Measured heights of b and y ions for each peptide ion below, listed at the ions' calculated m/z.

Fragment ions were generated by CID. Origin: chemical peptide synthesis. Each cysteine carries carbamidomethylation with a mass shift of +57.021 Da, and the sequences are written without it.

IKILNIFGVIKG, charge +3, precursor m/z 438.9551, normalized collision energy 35
<pre>
• 159.113 → 0.5 = y3(2+),
• 204.134 → 2.9 = y2,
• 208.647 → 1.7 = y4(2+),
• 237.158 → 2.6 = y5(2+),
• 242.186 → 5.1 = b2,
• 291.702 → 3.7 = b5(2+),
• 310.692 → 47.6 = y6(2+),
• 317.218 → 12.9 = y3,
• 348.244 → 20.4 = b6(2+),
• 355.270 → 0.6 = b3,
• 367.234 → 5.7 = y7(2+),
• 416.287 → 15.3 = y4,
• 421.779 → 47.9 = b7(2+),
• 424.255 → 14.5 = y8(2+),
• 450.289 → 0.8 = b8(2+),
• 468.354 → 4.6 = b4,
• 473.308 → 100.0 = y5,
• 480.797 → 1.6 = y9(2+),
• 499.823 → 5.8 = b9(2+),
• 537.340 → 9.8 = y10(2+),
• 556.366 → 11.6 = b10(2+),
• 582.397 → 8.5 = b5,
• 601.387 → 4.0 = y11(2+),
• 620.377 → 33.0 = y6,
• 620.413 → 33.0 = b11(2+),
• 695.481 → 28.1 = b6,
• 733.461 → 2.2 = y7,
• 842.550 → 2.8 = b7,
• 847.504 → 0.2 = y8,
• 899.571 → 1.6 = b8,
• 998.640 → 1.1 = b9,
• 1111.724 → 0.4 = b10
</pre>

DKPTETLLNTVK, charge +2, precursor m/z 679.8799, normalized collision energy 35
<pre>
• 244.129 → 5.4 = b2,
• 246.181 → 0.8 = y2,
• 341.182 → 0.4 = b3,
• 344.224 → 0.1 = y6(2+),
• 347.229 → 1.5 = y3,
• 393.206 → 0.1 = b7(2+),
• 394.747 → 0.1 = y7(2+),
• 442.230 → 0.5 = b4,
• 449.748 → 0.1 = b8(2+),
• 459.269 → 0.1 = y8(2+),
• 461.272 → 5.1 = y4,
• 557.293 → 1.3 = b10(2+),
• 558.319 → 47.1 = y10(2+),
• 571.272 → 3.1 = b5,
• 574.356 → 6.1 = y5,
• 606.827 → 0.3 = b11(2+),
• 622.366 → 33.1 = y11(2+),
• 687.440 → 3.4 = y6,
• 785.404 → 2.0 = b7,
• 788.488 → 13.2 = y7,
• 898.488 → 3.0 = b8,
• 917.530 → 9.2 = y8,
• 1012.531 → 1.1 = b9,
• 1018.578 → 8.0 = y9,
• 1113.579 → 1.4 = b10,
• 1115.631 → 100.0 = y10,
• 1212.647 → 3.2 = b11,
• 1243.726 → 0.1 = y11
</pre>

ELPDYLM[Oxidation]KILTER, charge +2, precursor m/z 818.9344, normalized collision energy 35
<pre>
• 243.134 → 0.5 = b2,
• 304.162 → 1.1 = y2,
• 340.187 → 0.2 = b3,
• 380.240 → 0.2 = y6(2+),
• 405.209 → 4.5 = y3,
• 453.758 → 1.0 = y7(2+),
• 455.214 → 0.7 = b4,
• 510.300 → 0.3 = y8(2+),
• 518.293 → 9.4 = y4,
• 560.291 → 2.8 = b9(2+),
• 591.831 → 18.6 = y9(2+),
• 616.833 → 0.3 = b10(2+),
• 618.277 → 1.4 = b5,
• 631.377 → 7.7 = y5,
• 649.345 → 1.2 = y10(2+),
• 667.357 → 1.4 = b11(2+),
• 697.871 → 100.0 = y11(2+),
• 731.361 → 2.3 = b6,
• 754.413 → 15.2 = y12(2+),
• 759.472 → 6.4 = y6,
• 878.396 → 1.3 = b7,
• 906.508 → 6.6 = y7,
• 1006.491 → 0.7 = b8,
• 1019.592 → 7.1 = y8,
• 1119.575 → 3.7 = b9,
• 1182.655 → 4.2 = y9,
• 1232.660 → 1.8 = b10,
• 1297.682 → 1.7 = y10,
• 1333.707 → 0.5 = b11,
• 1394.735 → 4.7 = y11,
• 1462.750 → 1.5 = b12,
• 1507.819 → 0.2 = y12
</pre>

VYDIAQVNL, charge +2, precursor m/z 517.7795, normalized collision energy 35
<pre>
• 246.145 → 34.2 = y2,
• 263.139 → 4.2 = b2,
• 345.213 → 74.4 = y3,
• 378.166 → 18.1 = b3,
• 473.272 → 61.4 = y4,
• 491.250 → 53.2 = b4,
• 544.309 → 60.2 = y5,
• 562.287 → 49.4 = b5,
• 657.393 → 7.0 = y6,
• 690.346 → 100.0 = b6,
• 772.420 → 14.9 = y7,
• 789.414 → 74.8 = b7,
• 903.457 → 33.1 = b8
</pre>

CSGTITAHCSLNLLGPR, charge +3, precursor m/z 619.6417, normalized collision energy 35
<pre>
• 175.119 → 0.3 = y1,
• 248.070 → 7.2 = b2,
• 272.172 → 2.6 = y2,
• 278.184 → 0.9 = y5(2+),
• 305.091 → 2.6 = b3,
• 329.193 → 23.1 = y3,
• 335.206 → 3.1 = y6(2+),
• 406.139 → 6.2 = b4,
• 414.687 → 4.1 = b8(2+),
• 435.264 → 2.5 = y8(2+),
• 442.277 → 19.1 = y4,
• 494.702 → 7.5 = b9(2+),
• 515.279 → 6.8 = y9(2+),
• 519.223 → 6.8 = b5,
• 538.218 → 3.1 = b10(2+),
• 555.361 → 14.6 = y5,
• 651.782 → 4.3 = b12(2+),
• 669.404 → 37.8 = y6,
• 669.851 → 37.8 = y12(2+),
• 691.308 → 3.8 = b7,
• 708.324 → 14.0 = b13(2+),
• 726.393 → 34.0 = y13(2+),
• 764.866 → 10.8 = b14(2+),
• 776.917 → 14.4 = y14(2+),
• 782.488 → 6.6 = y7,
• 793.377 → 2.9 = b15(2+),
• 805.428 → 100.0 = y15(2+),
• 828.367 → 2.2 = b8,
• 848.944 → 22.3 = y16(2+),
• 869.520 → 10.0 = y8,
• 988.398 → 0.3 = b9,
• 1029.551 → 9.9 = y9,
• 1075.430 → 0.8 = b10,
• 1166.610 → 1.6 = y10,
• 1188.514 → 1.0 = b11,
• 1237.647 → 0.3 = y11,
• 1302.557 → 0.2 = b12,
• 1338.695 → 0.3 = y12,
• 1451.779 → 0.1 = y13
</pre>

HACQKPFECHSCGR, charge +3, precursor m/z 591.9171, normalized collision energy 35
<pre>
• 175.119 → 0.5 = y1,
• 196.589 → 0.1 = y3(2+),
• 209.103 → 23.1 = b2,
• 232.140 → 1.8 = y2,
• 240.105 → 2.9 = y4(2+),
• 249.100 → 0.1 = b4(2+),
• 308.635 → 4.7 = y5(2+),
• 313.147 → 0.6 = b5(2+),
• 361.674 → 2.5 = b6(2+),
• 369.134 → 4.2 = b3,
• 388.650 → 11.5 = y6(2+),
• 392.171 → 6.4 = y3,
• 435.208 → 4.6 = b7(2+),
• 453.171 → 2.0 = y7(2+),
• 479.203 → 25.8 = y4,
• 497.193 → 9.8 = b4,
• 499.729 → 4.8 = b8(2+),
• 526.705 → 2.6 = y8(2+),
• 575.232 → 43.5 = y9(2+),
• 579.745 → 29.2 = b9(2+),
• 616.262 → 19.5 = y5,
• 625.287 → 8.5 = b5,
• 639.279 → 17.0 = y10(2+),
• 648.274 → 13.3 = b10(2+),
• 691.790 → 4.2 = b11(2+),
• 703.309 → 7.8 = y11(2+),
• 722.340 → 1.2 = b6,
• 771.805 → 4.0 = b12(2+),
• 776.293 → 21.5 = y6,
• 783.324 → 100.0 = y12(2+),
• 800.316 → 3.0 = b13(2+),
• 818.843 → 75.1 = y13(2+),
• 869.409 → 2.8 = b7,
• 905.335 → 10.5 = y7,
• 998.451 → 5.6 = b8,
• 1052.404 → 3.3 = y8,
• 1149.456 → 26.3 = y9,
• 1158.482 → 2.5 = b9,
• 1277.551 → 1.1 = y10,
• 1405.610 → 0.2 = y11
</pre>

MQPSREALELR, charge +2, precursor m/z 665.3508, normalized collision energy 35
<pre>
• 260.106 → 49.9 = b2,
• 288.203 → 51.3 = y2,
• 301.187 → 0.4 = y5(2+),
• 357.159 → 3.3 = b3,
• 365.171 → 1.0 = b6(2+),
• 417.246 → 4.6 = y3,
• 444.191 → 2.5 = b4,
• 457.232 → 1.1 = b8(2+),
• 487.275 → 3.3 = y8(2+),
• 521.753 → 3.3 = b9(2+),
• 530.330 → 9.0 = y4,
• 535.801 → 77.3 = y9(2+),
• 578.295 → 12.8 = b10(2+),
• 599.831 → 6.0 = y10(2+),
• 600.292 → 16.6 = b5,
• 601.367 → 78.0 = y5,
• 729.335 → 11.4 = b6,
• 730.409 → 14.8 = y6,
• 800.372 → 4.8 = b7,
• 886.510 → 6.6 = y7,
• 913.456 → 12.7 = b8,
• 973.543 → 2.0 = y8,
• 1042.499 → 100.0 = b9,
• 1070.595 → 91.1 = y9,
• 1155.583 → 29.8 = b10,
• 1198.654 → 0.6 = y10
</pre>

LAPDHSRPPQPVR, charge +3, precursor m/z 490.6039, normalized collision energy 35
<pre>
• 175.119 → 1.9 = y1,
• 185.128 → 5.7 = b2,
• 186.124 → 0.8 = y3(2+),
• 250.153 → 0.1 = y4(2+),
• 267.637 → 0.1 = b5(2+),
• 274.187 → 0.7 = y2,
• 282.181 → 0.2 = b3,
• 311.153 → 0.2 = b6(2+),
• 347.206 → 2.1 = y6(2+),
• 371.240 → 1.2 = y3,
• 389.204 → 1.1 = b7(2+),
• 397.208 → 5.1 = b4,
• 425.256 → 3.0 = y7(2+),
• 437.730 → 1.5 = b8(2+),
• 468.772 → 18.1 = y8(2+),
• 534.267 → 2.2 = b5,
• 537.302 → 31.7 = y9(2+),
• 550.286 → 0.7 = b10(2+),
• 594.815 → 9.3 = y10(2+),
• 596.352 → 2.9 = y5,
• 598.812 → 3.9 = b11(2+),
• 621.299 → 4.2 = b6,
• 643.342 → 100.0 = y11(2+),
• 648.346 → 2.4 = b12(2+),
• 678.860 → 5.4 = y12(2+),
• 693.404 → 1.6 = y6,
• 777.400 → 0.7 = b7,
• 849.505 → 0.2 = y7,
• 874.453 → 0.1 = b8,
• 936.537 → 0.1 = y8
</pre>

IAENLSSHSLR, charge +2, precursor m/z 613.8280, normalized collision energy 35
<pre>
• 175.119 → 2.3 = y1,
• 185.128 → 4.3 = b2,
• 288.203 → 5.5 = y2,
• 300.167 → 1.2 = y5(2+),
• 314.171 → 4.8 = b3,
• 343.683 → 3.6 = y6(2+),
• 375.235 → 18.5 = y3,
• 400.225 → 9.9 = y7(2+),
• 428.214 → 15.3 = b4,
• 457.246 → 24.0 = y8(2+),
• 470.230 → 1.8 = b9(2+),
• 512.294 → 42.2 = y4,
• 521.767 → 50.4 = y9(2+),
• 541.298 → 13.6 = b5,
• 557.286 → 53.4 = y10(2+),
• 599.326 → 35.2 = y5,
• 628.330 → 1.9 = b6,
• 686.358 → 100.0 = y6,
• 715.362 → 2.4 = b7,
• 799.442 → 24.1 = y7,
• 852.421 → 10.4 = b8,
• 913.485 → 24.7 = y8,
• 939.453 → 3.3 = b9,
• 1042.528 → 13.0 = y9,
• 1052.537 → 5.7 = b10,
• 1113.565 → 2.6 = y10
</pre>